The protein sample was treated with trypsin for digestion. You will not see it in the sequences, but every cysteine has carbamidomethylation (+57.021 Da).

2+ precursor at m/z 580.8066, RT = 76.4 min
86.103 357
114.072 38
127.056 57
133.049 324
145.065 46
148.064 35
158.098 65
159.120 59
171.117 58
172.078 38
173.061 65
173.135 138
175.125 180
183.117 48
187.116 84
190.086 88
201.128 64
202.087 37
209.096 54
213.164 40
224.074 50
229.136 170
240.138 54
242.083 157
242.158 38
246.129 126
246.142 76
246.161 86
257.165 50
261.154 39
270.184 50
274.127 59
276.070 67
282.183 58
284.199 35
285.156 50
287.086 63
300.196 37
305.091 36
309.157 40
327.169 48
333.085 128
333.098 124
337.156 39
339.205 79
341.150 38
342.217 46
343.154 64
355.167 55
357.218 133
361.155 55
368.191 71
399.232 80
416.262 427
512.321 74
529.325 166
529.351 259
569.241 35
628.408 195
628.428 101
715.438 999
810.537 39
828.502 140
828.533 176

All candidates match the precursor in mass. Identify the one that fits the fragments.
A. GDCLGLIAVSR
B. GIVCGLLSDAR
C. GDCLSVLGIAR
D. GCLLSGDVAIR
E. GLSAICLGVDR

C; GDCLSVLGIAR.

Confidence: 0.99
Ion assignments:
| m/z | ion |
|---|---|
| 175.125 | y1 |
| 246.161 | y2 |
| 416.262 | y4 |
| 529.351 | y5 |
| 628.408 | y6 |
| 715.438 | y7 |
| 828.533 | y8 |
| 173.061 | b2 |
| 333.085 | b3 |
| 158.098 | y1-NH3 |
| 229.136 | y2-NH3 |
| 342.217 | y3-NH3 |
| 399.232 | y4-NH3 |
| 512.321 | y5-NH3 |
| 810.537 | y8-H2O |
| 145.065 | a2 |
| 305.091 | a3 |
| 171.117 | internal-LG |
| 183.117 | internal-LS-H2O |
| 201.128 | internal-LS |
| 213.164 | internal-VL |
| 246.129 | internal-CL-CO |
| 270.184 | internal-VLG |
| 274.127 | internal-CL |
| 276.070 | internal-DC |
| 282.183 | internal-LSV-H2O |
| 284.199 | internal-LGI |
| 300.196 | internal-LSV |
| 357.218 | internal-SVLG |
| 361.155 | internal-CLS |